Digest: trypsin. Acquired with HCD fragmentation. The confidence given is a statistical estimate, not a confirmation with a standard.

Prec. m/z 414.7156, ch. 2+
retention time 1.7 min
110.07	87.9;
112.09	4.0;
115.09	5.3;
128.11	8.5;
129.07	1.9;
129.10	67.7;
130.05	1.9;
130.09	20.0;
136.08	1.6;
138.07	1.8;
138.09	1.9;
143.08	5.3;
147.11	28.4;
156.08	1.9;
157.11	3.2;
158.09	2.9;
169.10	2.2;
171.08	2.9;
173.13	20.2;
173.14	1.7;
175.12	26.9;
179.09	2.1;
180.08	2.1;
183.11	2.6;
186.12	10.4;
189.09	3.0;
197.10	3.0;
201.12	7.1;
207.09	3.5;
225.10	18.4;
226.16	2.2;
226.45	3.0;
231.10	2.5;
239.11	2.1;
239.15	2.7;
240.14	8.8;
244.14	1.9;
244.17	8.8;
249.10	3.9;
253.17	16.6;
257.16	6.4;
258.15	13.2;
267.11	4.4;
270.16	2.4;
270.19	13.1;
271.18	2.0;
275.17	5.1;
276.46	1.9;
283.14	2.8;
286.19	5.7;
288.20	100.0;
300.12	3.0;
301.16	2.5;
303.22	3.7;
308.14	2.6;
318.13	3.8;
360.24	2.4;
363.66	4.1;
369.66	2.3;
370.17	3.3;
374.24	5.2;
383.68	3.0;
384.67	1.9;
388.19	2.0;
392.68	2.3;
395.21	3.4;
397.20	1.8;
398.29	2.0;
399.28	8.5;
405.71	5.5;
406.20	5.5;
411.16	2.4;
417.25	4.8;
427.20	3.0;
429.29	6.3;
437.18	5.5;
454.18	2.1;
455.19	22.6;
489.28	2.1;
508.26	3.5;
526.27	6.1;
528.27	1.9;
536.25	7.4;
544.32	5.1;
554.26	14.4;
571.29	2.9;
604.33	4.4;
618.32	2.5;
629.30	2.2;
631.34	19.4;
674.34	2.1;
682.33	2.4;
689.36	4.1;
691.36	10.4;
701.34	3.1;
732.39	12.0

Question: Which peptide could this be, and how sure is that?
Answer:
* HSTEVQK: 0.99

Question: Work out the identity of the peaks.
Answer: imm(H) at 110.07, y1-H2O at 129.10, y1 at 147.11, b4 at 455.19, y1-NH3 at 130.09, b2 at 225.10, b5 at 554.26, y2-NH3 at 258.15, y6 at 691.36, b5-H2O at 536.25, y2-H2O at 257.16, a5 at 526.27, p-NH3²⁺ at 406.20, p-H2O²⁺ at 405.71, b4-H2O at 437.18, y3 at 374.24, y2 at 275.17, y5 at 604.33, internal STE at 318.13, b2-H2O at 207.09, a2 at 197.10, a4 at 427.20, internal STE-H2O at 300.12, b3-H2O at 308.14, b6 at 682.33, y6-NH3 at 674.34